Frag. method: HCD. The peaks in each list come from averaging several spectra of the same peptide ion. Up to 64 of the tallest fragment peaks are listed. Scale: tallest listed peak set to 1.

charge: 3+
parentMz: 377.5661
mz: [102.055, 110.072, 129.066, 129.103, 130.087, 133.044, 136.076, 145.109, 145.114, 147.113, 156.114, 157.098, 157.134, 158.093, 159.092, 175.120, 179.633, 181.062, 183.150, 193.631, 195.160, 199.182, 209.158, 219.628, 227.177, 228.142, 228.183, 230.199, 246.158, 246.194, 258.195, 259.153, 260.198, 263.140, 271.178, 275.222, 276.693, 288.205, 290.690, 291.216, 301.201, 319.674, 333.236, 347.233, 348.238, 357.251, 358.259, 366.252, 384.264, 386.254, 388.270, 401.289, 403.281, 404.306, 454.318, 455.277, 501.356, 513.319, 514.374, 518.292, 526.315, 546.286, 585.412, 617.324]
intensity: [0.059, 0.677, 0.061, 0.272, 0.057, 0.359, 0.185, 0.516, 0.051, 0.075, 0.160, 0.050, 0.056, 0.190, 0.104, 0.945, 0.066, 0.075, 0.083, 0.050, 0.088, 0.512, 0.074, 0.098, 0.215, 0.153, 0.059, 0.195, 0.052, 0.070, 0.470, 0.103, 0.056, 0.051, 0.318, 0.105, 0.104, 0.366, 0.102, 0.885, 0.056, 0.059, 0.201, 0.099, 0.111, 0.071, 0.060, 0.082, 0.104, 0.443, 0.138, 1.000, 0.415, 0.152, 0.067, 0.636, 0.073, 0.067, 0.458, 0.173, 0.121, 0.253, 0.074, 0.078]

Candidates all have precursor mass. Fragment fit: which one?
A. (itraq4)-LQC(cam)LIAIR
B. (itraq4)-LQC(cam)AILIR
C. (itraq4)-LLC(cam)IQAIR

B = (itraq4)-LQC(cam)AILIR.

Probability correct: 0.99
Assigned peaks:
y3: 401.289
y1: 175.120
tag ion: 145.109
b1: 258.195
y4: 514.374
b2: 386.254
y2: 288.205
Imm-C(cam): 133.044
y2-17: 271.178
b3: 546.286
a1: 230.199
y1-17: 158.093
a3: 518.292
y3-17: 384.264
b4: 617.324
y5: 585.412
a2: 358.259